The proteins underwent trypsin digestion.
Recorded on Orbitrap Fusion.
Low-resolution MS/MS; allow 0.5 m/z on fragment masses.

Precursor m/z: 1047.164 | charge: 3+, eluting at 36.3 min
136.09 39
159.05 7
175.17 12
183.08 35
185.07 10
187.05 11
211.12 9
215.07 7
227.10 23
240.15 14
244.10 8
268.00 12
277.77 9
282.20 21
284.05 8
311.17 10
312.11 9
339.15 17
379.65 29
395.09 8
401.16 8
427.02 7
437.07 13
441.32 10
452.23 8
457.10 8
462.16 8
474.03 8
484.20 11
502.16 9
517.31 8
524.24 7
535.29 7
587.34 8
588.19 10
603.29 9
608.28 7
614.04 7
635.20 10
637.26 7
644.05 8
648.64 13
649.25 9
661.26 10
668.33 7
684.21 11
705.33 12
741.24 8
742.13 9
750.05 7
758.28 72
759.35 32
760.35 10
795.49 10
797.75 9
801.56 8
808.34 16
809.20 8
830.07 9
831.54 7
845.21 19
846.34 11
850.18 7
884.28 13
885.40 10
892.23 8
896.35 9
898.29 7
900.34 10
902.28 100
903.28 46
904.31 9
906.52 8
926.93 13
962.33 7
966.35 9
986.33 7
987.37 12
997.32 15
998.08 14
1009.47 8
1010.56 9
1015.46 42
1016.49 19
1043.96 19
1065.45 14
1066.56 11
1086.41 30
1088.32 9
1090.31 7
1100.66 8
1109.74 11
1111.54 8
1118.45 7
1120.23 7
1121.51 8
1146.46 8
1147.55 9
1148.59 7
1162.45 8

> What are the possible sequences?
DVPEPLSNYMDAQYYGPIAIGSPPQNFR (99%)

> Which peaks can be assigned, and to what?
  136.09 immonium Y
  187.05 a2
  215.07 b2
  284.05 a3
  379.65 y6(2+)
  661.26 y5
  741.24 y6-NH3
  758.28 y6
  759.35 y6 13C
  845.21 y7
  846.34 y7 13C
  884.28 y8-H2O
  902.28 y8
  903.28 y8 13C
  987.37 a9
  1015.46 y9
  1016.49 y9 13C
  1086.41 y10
  1118.45 a10
  1146.46 b10

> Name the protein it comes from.
Cathepsin D (cathD, Q7K485, Drosophila melanogaster), residues 60 to 87.

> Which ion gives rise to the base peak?
m/z 902.28 is labelled y8, which refers to the last 8 residues (GSPPQNFR), charge 1+.

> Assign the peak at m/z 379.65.
m/z 379.65 represents y6(2+), namely the last 6 residues (PPQNFR), charge 2+.